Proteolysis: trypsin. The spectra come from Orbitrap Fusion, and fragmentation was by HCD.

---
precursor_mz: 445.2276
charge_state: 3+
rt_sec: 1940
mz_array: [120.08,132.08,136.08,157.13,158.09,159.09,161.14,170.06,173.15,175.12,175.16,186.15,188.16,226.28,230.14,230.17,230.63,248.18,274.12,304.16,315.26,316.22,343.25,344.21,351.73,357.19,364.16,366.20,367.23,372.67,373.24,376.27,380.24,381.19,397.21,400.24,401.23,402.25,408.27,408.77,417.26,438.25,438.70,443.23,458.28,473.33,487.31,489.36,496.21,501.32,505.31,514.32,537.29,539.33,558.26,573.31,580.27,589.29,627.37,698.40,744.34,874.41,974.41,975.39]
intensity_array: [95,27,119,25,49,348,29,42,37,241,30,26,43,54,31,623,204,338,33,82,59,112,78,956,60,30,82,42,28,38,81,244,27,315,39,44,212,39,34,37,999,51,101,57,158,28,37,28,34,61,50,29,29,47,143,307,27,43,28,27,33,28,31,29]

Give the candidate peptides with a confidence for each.
* [TMT6plex]-LDDWDRER: very strong, 99%

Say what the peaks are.
158.09 is y1-NH3, 159.09 is Imm-W, 175.12 is y1, 230.17 is tag ion, 230.63 is y3++, 304.16 is y2, 315.26 is a1, 343.25 is b1, 372.67 is y5-NH3++, 381.19 is y5++, 438.70 is y6++, 458.28 is b2, 496.21 is y7++, 558.26 is y4-NH3, 573.31 is b3, 580.27 is b7++, 744.34 is y5-NH3, 874.41 is b5